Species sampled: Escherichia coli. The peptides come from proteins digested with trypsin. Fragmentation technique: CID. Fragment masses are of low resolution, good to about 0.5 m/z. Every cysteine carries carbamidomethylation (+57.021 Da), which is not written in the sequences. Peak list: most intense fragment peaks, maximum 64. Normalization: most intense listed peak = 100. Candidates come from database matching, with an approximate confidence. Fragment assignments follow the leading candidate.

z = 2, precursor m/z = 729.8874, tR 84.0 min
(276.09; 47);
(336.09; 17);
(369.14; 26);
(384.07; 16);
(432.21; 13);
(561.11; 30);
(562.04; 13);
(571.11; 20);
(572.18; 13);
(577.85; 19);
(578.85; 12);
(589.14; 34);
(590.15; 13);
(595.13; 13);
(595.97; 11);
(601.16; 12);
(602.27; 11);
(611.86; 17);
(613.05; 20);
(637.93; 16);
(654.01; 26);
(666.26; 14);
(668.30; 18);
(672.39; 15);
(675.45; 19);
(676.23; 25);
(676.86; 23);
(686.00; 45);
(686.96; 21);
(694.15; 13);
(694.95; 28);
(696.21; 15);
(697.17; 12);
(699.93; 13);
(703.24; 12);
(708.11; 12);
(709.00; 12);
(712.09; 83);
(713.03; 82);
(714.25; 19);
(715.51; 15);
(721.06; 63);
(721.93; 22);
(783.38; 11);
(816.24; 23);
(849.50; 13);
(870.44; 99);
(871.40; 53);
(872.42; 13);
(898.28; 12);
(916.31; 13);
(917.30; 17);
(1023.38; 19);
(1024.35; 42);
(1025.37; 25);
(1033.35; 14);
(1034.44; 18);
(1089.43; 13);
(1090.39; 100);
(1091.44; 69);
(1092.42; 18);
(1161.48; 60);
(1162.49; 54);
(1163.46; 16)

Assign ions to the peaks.
- y3 +VWK, 432.21
- y4 +E, 561.11
- y7 +PVL, 870.44
- y8 +M(diox), 1033.35
- y9 +G, 1090.39
- y10 +A, 1161.48
- y11++ +I, 637.93
- b4, 369.14
- b6 +GM(diox), 589.14
- b9 +PVL, 898.28
- b6-H2O, 571.11
- precursor-H2O++, 721.06
- y4 isotope, 562.04
- b6 isotope, 590.15
- y7 isotope, 871.40
- y9 isotope, 1091.44
- y10 isotope, 1162.49

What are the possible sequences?
  SPIAGM(diox)PVLEVWK, probability 0.90

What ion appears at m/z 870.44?
Peak at m/z 870.44, assigned y7: the last 7 residues (PVLEVWK), charge 1+.

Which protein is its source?
NAD(P) transhydrogenase subunit beta (pntB, P0AB69), residues 404 to 416.

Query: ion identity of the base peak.
That peak, m/z 1090.39, is y9: the last 9 residues (GMPVLEVWK), charge 1+.

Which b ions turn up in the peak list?
b4, b6 and b9.